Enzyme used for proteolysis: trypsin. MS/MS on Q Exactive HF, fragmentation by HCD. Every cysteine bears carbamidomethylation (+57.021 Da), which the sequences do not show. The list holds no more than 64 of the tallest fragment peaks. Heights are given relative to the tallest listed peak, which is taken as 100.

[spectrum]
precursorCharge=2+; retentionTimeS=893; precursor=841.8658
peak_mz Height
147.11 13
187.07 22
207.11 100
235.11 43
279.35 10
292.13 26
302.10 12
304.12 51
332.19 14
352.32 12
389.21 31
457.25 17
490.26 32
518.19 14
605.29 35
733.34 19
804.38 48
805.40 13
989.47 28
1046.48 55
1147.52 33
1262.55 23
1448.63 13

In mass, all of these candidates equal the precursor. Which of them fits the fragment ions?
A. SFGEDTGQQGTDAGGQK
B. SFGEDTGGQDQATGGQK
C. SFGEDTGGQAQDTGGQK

The answer is C. b and y ion matches: 11 for A, 12 for B and 14 for C.

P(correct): 99%
Explained peaks: 147.11 y1; 332.19 y3; 389.21 y4; 490.26 y5; 605.29 y6; 733.34 y7; 804.38 y8; 989.47 y10; 1046.48 y11; 1147.52 y12; 1262.55 y13; 1448.63 y15; 235.11 b2; 292.13 b3; 518.19 b5-H2O; 207.11 a2; 187.07 int GE; 302.10 int GED